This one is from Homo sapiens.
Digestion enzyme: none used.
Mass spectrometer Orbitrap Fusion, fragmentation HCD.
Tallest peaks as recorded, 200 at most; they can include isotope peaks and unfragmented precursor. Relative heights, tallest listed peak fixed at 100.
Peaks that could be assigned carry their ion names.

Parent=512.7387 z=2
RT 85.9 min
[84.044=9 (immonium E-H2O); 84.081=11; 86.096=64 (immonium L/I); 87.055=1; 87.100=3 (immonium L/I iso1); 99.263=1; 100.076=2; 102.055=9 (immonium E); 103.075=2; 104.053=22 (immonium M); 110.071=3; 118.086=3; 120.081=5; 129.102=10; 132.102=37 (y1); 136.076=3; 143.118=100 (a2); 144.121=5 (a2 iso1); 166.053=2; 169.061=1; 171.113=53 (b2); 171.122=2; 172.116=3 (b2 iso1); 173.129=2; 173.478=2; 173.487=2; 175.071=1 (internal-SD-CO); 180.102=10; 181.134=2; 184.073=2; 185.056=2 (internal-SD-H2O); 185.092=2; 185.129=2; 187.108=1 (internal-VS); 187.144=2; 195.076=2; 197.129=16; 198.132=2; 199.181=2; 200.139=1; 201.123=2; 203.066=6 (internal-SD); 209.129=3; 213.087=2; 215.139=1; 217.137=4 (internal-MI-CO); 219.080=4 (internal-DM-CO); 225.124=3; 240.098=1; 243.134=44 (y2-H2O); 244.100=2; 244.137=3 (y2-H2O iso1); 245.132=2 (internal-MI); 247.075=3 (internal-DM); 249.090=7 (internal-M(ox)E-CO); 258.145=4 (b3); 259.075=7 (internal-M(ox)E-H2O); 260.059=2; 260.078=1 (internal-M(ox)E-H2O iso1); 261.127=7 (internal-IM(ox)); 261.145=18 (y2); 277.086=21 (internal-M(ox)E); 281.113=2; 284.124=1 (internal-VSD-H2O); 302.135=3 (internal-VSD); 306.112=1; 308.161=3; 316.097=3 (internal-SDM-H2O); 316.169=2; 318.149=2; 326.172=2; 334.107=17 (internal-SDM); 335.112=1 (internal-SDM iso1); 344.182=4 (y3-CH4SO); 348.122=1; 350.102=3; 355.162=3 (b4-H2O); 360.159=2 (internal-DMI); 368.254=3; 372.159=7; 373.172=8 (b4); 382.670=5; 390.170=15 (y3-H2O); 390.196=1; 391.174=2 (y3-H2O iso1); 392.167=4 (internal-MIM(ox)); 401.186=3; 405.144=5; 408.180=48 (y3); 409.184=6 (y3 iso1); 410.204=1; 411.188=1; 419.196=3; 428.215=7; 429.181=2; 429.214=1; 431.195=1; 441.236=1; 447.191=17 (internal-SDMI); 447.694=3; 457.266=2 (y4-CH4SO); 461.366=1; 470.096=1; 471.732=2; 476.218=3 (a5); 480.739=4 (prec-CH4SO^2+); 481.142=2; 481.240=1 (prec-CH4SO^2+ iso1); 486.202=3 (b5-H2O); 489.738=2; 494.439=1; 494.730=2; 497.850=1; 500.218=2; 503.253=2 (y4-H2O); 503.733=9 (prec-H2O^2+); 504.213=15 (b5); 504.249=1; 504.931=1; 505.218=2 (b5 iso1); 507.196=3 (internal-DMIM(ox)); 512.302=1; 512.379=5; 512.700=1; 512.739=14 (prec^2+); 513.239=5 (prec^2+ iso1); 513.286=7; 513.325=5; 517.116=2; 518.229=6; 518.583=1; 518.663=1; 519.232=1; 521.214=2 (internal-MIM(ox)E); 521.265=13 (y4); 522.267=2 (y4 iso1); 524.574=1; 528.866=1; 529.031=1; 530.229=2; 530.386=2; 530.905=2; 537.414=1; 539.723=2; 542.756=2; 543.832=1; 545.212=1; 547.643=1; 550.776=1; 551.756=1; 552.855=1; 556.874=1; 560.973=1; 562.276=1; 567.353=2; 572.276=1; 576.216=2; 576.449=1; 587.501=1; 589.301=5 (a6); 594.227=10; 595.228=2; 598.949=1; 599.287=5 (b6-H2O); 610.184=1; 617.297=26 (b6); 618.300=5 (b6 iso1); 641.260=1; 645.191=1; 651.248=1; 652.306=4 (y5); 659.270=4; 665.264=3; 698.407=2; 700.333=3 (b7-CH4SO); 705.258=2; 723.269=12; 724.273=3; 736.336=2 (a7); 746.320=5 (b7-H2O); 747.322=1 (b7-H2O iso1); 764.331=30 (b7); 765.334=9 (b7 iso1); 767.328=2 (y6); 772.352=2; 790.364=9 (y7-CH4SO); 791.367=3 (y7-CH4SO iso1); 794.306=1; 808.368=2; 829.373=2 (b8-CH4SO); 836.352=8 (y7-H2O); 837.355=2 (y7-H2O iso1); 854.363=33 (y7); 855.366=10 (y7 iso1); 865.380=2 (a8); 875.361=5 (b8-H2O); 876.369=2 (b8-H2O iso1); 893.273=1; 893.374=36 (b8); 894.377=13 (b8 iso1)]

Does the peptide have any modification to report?
Yes, report oxidation on M7.

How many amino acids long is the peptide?
Peptide length = 9 residues.

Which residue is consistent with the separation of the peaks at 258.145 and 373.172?
A residue mass of 115.027, that of aspartate (D), matches the observed gap of 115.027.

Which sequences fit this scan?
AVSDMIM(ox)EL
Reliability: confident, 99%
Also possible: none close

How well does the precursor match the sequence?
With a calculated m/z of 512.7381, the error comes to +1.1 ppm.

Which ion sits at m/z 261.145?
The ion observed at m/z 261.145 is y2. It represents the last 2 residues (EL), charge 1+.